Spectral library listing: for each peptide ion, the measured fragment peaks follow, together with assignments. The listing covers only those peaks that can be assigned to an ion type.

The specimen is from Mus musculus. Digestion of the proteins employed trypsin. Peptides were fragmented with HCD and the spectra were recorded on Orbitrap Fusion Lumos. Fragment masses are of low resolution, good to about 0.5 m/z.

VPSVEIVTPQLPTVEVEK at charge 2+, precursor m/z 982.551
169.23	90	a2
197.15	89	b2
266.16	187	b3-18
284.13	226	b3
355.28	94	a4
365.16	91	b4-18
375.24	66	y3
383.18	86	b4
484.30	67	a5
504.37	106	y4
512.33	419	b5
597.44	181	a6
607.39	101	b6-18
625.43	360	b6
626.40	76	b6 M+1
724.46	175	b7
801.53	448	y7
802.48	117	y7 M+1
807.55	108	b8-18
825.48	82	b8
914.55	101	y8
1139.70	999	y10
1140.70	344	y10 M+1
1163.74	87	b11
1240.78	636	y11
1241.76	273	y11 M+1
1339.83	390	y12
1340.78	152	y12 M+1
1452.92	140	y13
1453.92	79	y13 M+1
1582.02	80	y14
Est. probability: 99%

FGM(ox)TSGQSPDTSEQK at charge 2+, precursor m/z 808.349
352.20	438	b3
592.26	558	y5
799.56	358	prec-18^2
804.49	789	y7
891.46	999	y8
892.44	479	y8 M+1
1019.58	301	y9
1076.64	665	y10
1077.78	265	y10 M+1
1163.64	882	y11
1164.55	264	y11 M+1
1264.72	775	y12
Est. probability: 99%